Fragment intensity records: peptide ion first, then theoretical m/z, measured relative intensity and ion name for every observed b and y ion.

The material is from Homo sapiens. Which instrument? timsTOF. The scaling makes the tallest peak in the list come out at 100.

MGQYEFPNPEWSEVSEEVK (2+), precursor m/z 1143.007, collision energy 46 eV
480.191 88 "b4"
591.298 75 "y5"
609.234 100 "b5"
690.367 46 "y6"
756.302 61 "b6"
853.355 56 "b7"
906.441 81 "y8"
967.398 42 "b8"
1092.521 87 "y9"
1221.563 45 "y10"
1318.616 62 "y11"
1529.712 47 "y13"
1694.716 36 "b14"

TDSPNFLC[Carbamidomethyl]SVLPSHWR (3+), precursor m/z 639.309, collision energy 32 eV
217.082 65 "b2"
304.114 42 "b3"
341.675 65 "y5^2"
361.198 52 "y2"
447.751 48 "y7^2"
498.257 39 "y3"
515.210 35 "b5"
571.282 41 "y9^2"
585.289 36 "y4"
627.824 65 "y10^2"
662.278 23 "b6"
682.342 100 "y5"
701.358 68 "y11^2"
758.380 67 "y12^2"
775.362 21 "b7"
795.426 21 "y6"
806.906 54 "y13^2"
850.422 46 "y14^2"
894.494 18 "y7"
907.936 62 "y15^2"
935.393 16 "b8"
981.526 19 "y8"
1022.425 32 "b9"
1121.493 21 "b10"
1141.557 72 "y9"
1254.641 16 "y10"

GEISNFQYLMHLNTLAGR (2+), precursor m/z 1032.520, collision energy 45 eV
517.309 70 "y5"
631.352 100 "y6"
648.299 58 "b6"
744.436 33 "y7"
881.495 61 "y8"
939.421 35 "b8"
1012.536 49 "y9"
1052.505 65 "b9"
1125.620 61 "y10"
1183.545 46 "b10"
1288.683 46 "y11"
1320.604 34 "b11"
1416.742 36 "y12"
1433.688 61 "b12"

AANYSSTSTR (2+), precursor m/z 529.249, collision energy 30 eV
420.188 63 "b4"
507.220 82 "b5"
551.278 34 "y5"
638.310 100 "y6"
801.374 77 "y7"
915.417 75 "y8"

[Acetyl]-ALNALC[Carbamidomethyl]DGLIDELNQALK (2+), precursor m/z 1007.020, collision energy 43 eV
341.182 94 "b3"
412.219 100 "b4"
459.293 39 "y4"
525.303 71 "b5"
685.334 74 "b6"
930.489 64 "y8"
970.466 56 "b9"
1043.573 44 "y9"
1213.679 72 "y11"
1327.620 21 "b12"
1488.736 44 "y13"

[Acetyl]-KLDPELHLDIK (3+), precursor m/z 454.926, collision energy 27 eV
260.197 46 "y2"
369.729 43 "y6^2"
375.224 24 "y3"
399.224 59 "b3"
482.777 57 "y8^2"
488.308 100 "y4"
540.290 70 "y9^2"
552.290 69 "b9^2"
625.319 41 "b5"
625.367 41 "y5"
738.403 18 "b6"
738.451 70 "y6"
964.546 14 "y8"

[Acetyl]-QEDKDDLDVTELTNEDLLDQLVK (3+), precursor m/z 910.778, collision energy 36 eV
359.265 43 "y3"
487.324 92 "y4"
501.207 64 "b8^2"
543.241 43 "b4"
550.741 48 "b9^2"
601.265 74 "b10^2"
602.351 29 "y5"
644.343 82 "y11^2"
658.268 26 "b5"
665.786 69 "b11^2"
700.885 45 "y12^2"
715.435 40 "y6"
722.328 100 "b12^2"
772.852 45 "b13^2"
773.295 86 "b6"
815.930 27 "y14^2"
828.519 59 "y7"
886.379 47 "b7"
894.395 30 "b15^2"
943.546 19 "y8"
951.908 55 "b16^2"
1008.450 70 "b17^2"
1064.992 58 "b18^2"
1072.589 43 "y9"
1100.474 59 "b9"
1158.594 66 "y20^2"
1186.631 36 "y10"
1201.522 26 "b10"
1243.077 53 "b21^2"
1287.679 23 "y11"
1292.611 62 "b22^2"
1330.564 35 "b11"
1400.763 30 "y12"

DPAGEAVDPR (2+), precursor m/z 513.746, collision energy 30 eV
213.087 68 "b2"
272.172 100 "y2"
284.124 34 "b3"
341.146 88 "b4"
470.188 61 "b5"
486.267 27 "y4"
541.225 38 "b6"
557.304 34 "y5"
640.294 34 "b7"
686.347 22 "y6"
743.368 96 "y7"
755.321 43 "b8"
814.405 65 "y8"
852.373 24 "b9"

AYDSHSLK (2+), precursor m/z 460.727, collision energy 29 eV
235.108 6 "b2"
260.197 12 "y2"
347.229 12 "y3"
350.135 7 "b3"
437.167 13 "b4"
484.288 12 "y4"
571.320 31 "y5"
574.226 8 "b5"
661.258 11 "b6"
686.347 100 "y6"
774.342 5 "b7"
849.410 18 "y7"

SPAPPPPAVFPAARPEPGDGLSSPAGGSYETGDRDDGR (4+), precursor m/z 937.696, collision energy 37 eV
232.140 59 "y2"
256.129 100 "b3"
450.235 32 "b5"
926.473 42 "b19^2"
1083.470 62 "y22^2"
1429.193 45 "b30^2"